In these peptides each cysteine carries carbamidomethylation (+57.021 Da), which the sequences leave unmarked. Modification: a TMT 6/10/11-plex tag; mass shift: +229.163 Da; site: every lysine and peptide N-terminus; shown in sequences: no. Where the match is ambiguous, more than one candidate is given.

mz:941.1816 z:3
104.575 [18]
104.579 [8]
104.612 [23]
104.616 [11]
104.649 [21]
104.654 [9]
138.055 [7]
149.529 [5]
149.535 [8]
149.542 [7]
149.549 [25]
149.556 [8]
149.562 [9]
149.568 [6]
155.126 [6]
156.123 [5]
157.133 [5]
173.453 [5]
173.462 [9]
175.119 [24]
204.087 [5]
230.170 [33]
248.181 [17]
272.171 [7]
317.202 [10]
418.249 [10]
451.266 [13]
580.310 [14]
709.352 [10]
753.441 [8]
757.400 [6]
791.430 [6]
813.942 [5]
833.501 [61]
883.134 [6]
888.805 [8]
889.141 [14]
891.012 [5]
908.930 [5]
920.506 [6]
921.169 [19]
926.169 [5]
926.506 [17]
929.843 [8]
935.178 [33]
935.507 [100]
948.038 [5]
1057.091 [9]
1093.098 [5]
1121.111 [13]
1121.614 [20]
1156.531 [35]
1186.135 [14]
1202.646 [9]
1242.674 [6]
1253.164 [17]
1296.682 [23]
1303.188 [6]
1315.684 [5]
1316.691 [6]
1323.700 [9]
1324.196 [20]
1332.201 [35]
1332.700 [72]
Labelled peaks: y1 +R = 175.119; y3 +LY = 451.266; y4 +E = 580.310; y5 +E = 709.352; y9²⁺ = 833.501; y10²⁺ +D = 891.012; y11²⁺ +N = 948.038; y15²⁺ = 1121.111; y16²⁺ +Y = 1202.646; y17²⁺ +T = 1253.164; b1 +S = 317.202; b2 +T = 418.249; b9 = 1156.531; b10²⁺ +K = 757.400; b11²⁺ +L = 813.942; b13²⁺ +KE = 1057.091; b14²⁺ +E = 1121.614; b15²⁺ +E = 1186.135; b16²⁺ +L = 1242.674; b17²⁺ +Y = 1324.196; b17-NH3²⁺ = 1315.684; parent-H2O³⁺ = 935.178; parent-NH3³⁺ = 935.507; whole tag = 230.170
Match: STYGSTTNDKLKEEELYR
Posterior probability: 99%
PTMs: only the fixed ones
Elemental formula: C115[13C]12H204N27[15N]3O41
Monoisotopic mass: 2820.5114 Da
Precursor error: +4.1 ppm
Explained intensity: 50%
Cleavages seen: 13 of 17
Protein: Protein FAM161A (FAM161A, Q3B820)
Residues: 363-380
Order not fixed by the main ion series: G4-T7, K12-E13

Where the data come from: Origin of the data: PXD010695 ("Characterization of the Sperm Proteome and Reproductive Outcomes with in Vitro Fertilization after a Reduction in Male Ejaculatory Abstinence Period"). Sample source (organism): Homo sapiens. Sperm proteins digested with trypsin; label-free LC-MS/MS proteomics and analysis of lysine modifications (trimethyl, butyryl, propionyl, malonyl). Recorded for this sample: material: sperm from semen; clinical group: normal. The digestion used trypsin. Tandem mass spectra were obtained on Orbitrap Fusion by means of HCD fragmentation.